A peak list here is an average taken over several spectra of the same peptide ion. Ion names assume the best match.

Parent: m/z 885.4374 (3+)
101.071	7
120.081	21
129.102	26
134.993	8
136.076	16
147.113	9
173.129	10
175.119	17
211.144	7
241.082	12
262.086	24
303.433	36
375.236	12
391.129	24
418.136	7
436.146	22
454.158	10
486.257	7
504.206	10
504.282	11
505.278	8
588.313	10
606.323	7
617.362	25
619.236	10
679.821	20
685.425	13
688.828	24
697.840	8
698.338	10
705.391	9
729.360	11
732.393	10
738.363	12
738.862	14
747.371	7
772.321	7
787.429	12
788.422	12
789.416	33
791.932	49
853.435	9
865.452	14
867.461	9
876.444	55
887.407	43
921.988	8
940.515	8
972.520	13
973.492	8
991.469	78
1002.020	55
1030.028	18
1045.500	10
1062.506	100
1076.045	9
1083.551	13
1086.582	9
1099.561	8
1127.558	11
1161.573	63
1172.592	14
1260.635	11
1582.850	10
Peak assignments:
y1 175.119
y3 375.236
y4 504.282
y5 617.362
y6 732.393
y7 789.416
y8 876.444
y9 991.469
y10 1062.506
y11 1161.573
y12 1260.635
b2 262.086
b3 391.129
b4 504.206
b5 619.236
b9 1045.500
b12^2 697.840
b13^2 747.371
b7-NH3 772.321
b8-CH4SO 853.435
b12-H2O^2 688.828
b13-H2O^2 738.363
b13-NH3^2 738.862
int KQFT 505.278
imm. Q 101.071
imm. F 120.081
b12^2 iso1 698.338
Shortlist:
- M(ox)NELDGIKQFTTVVADSGDIESIR 0.99
Chemical formula: C112H184N30O42S | Explained intensity: 52% | Bonds covered: 16 of 23 | Protein match: Transaldolase A (talA, P0A867) | Order not shown by the fragments: M1-N2, G6-Q9, F10-T12, S22-I23

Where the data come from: The sample was obtained from Escherichia coli. Peptide fragmentation: HCD.